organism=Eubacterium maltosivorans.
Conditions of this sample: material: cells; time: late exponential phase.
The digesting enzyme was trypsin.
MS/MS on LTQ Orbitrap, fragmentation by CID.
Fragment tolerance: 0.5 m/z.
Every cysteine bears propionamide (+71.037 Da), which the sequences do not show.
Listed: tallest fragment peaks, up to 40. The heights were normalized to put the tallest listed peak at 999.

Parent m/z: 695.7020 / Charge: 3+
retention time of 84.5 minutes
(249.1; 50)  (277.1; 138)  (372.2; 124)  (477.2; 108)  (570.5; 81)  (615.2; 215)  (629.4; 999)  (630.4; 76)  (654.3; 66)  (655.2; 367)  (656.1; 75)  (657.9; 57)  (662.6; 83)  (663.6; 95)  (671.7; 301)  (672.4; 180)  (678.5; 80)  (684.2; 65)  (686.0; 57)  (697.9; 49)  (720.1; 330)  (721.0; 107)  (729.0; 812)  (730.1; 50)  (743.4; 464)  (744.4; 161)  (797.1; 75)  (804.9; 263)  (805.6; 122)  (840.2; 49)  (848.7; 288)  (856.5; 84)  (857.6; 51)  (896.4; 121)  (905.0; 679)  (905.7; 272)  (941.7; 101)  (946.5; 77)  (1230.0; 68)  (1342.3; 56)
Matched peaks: 629.4 y6, 743.4 y7 +N, 856.5 y8 +L, 570.5 y11++ +PDA, 804.9 y15++, 848.7 y16++ +S, 905.0 y17++ +L, 277.1 b2 +YI, 477.2 b4 +LS, 946.5 b8, 615.2 b11++ +PDA, 671.7 b12++ +L, 729.0 b13++ +N, 941.7 b17++, 249.1 a2, 372.2 b3-H2O or y7++, 896.4 y17-NH3++ or y17-H2O++, 630.4 y6 isotope, 744.4 y7 isotope, 857.6 y8 isotope
Suggested sequence: YILSPEKDPDALNPTNLGK (90%)
Modified residues: none; Chemical formula: C93H149N23O31; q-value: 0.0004; Order not fixed by the main ion series: Y1-I2, P5-D8, P9-A11, P14-L17, G18-K19